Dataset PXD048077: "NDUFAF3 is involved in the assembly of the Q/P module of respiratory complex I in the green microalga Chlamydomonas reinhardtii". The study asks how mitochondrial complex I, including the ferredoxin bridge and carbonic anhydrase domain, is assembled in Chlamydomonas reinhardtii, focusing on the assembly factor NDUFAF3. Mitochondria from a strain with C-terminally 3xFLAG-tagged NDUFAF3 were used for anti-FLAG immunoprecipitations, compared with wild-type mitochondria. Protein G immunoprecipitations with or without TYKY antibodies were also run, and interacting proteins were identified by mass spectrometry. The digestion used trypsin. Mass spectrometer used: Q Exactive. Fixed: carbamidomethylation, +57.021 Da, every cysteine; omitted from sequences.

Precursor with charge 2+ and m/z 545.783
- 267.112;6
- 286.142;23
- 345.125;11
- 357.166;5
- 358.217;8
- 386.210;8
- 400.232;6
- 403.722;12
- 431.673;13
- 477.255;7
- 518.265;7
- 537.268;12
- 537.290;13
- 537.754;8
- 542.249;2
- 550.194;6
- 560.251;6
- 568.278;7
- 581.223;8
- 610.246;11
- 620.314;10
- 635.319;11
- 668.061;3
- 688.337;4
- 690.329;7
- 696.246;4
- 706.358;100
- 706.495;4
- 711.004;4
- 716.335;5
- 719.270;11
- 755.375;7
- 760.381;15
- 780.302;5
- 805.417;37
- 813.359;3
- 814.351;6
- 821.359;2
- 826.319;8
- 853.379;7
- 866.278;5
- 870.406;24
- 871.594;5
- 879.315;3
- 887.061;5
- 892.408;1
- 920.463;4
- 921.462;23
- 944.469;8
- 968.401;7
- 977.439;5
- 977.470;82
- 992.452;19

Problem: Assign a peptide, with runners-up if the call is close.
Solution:
1. IGDVANCTLK: 99%

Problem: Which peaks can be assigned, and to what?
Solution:
286.14  b3
537.27  prec-17(2+)
635.32  y5
688.34  y6-18
706.36  y6
805.42  y7
813.36  b8-18
814.35  b8-17
920.46  y8
944.47  b9
977.47  y9

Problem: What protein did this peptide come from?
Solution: Probable acetate kinase (CHLRE_17g709850v5, A0A2K3CPG8), residues 38 to 47.

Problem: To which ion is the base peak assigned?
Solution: The identity of the m/z 706.358 peak is y6: the last 6 residues (ANCTLK), charge 1+.